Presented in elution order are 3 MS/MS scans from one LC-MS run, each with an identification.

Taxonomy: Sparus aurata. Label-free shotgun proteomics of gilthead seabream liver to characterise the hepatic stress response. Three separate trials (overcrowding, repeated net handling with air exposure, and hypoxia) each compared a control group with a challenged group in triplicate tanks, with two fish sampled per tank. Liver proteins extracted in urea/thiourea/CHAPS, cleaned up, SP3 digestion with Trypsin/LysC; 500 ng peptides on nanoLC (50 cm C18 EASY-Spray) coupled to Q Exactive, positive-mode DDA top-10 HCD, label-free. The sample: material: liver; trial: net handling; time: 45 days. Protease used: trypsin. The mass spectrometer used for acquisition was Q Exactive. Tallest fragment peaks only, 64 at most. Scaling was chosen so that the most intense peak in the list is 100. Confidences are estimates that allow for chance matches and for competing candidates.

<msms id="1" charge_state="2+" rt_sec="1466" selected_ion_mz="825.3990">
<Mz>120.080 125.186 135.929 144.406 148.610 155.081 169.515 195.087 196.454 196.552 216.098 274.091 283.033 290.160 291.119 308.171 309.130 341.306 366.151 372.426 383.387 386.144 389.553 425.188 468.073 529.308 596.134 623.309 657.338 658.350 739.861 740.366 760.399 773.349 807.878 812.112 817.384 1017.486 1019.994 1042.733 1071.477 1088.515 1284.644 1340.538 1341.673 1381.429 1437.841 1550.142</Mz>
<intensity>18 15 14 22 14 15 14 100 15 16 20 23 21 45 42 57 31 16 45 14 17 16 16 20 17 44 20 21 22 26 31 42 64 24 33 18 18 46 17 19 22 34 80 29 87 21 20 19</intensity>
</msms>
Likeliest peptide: GNHGPVAETEEPVTGR (fairly high)
Peak assignments: 529.308 = y5, 658.350 = y6, 1017.486 = y9, 1088.515 = y10, 1284.644 = y12, 1341.673 = y13, 739.861 = y14++, 309.130 = b3, 366.151 = b4, 1071.477 = y10-NH3, 291.119 = b3-H2O, 740.366 = y14++ isotope

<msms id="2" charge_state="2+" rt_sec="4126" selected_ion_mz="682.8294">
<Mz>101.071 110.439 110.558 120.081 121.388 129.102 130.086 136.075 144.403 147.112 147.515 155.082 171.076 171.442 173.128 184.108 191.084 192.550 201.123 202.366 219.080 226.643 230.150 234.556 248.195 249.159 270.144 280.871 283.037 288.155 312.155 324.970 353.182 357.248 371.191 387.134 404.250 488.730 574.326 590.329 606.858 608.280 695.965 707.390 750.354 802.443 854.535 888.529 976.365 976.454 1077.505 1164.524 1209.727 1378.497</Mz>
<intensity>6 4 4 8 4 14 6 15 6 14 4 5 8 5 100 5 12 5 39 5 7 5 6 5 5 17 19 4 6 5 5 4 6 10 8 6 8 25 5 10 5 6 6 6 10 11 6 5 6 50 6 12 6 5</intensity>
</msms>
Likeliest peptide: SLSTPEC[+57.0215]WGVTK (high)
Peak assignments: 147.112 = y1, 404.250 = y4, 590.329 = y5, 750.354 = y6, 976.454 = y8, 488.730 = y8++, 1077.505 = y9, 1164.524 = y10, 201.123 = b2, 288.155 = b3, 129.102 = y1-H2O, 130.086 = y1-NH3, 230.150 = y2-H2O, 270.144 = b3-H2O, 371.191 = b4-H2O, 173.128 = a2, 387.134 = internal PEC[+57.0215]

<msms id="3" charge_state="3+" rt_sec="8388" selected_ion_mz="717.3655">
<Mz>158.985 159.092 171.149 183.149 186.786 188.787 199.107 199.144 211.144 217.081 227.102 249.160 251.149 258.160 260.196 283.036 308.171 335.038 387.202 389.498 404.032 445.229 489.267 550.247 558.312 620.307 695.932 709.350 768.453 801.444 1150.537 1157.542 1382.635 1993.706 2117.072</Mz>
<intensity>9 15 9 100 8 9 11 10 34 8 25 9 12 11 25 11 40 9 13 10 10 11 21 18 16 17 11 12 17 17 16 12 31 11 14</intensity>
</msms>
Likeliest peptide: PIIGHLHPEMYEIMNDIK (fairly high)
Peak assignments: 260.196 = y2, 489.267 = y4, 620.307 = y5, 1382.635 = y11, 211.144 = b2, 768.453 = b7, 709.350 = b12++, 183.149 = a2, 199.107 = internal PE-CO, 227.102 = internal PE, 251.149 = internal HL, 308.171 = internal IGH, 445.229 = internal GHLH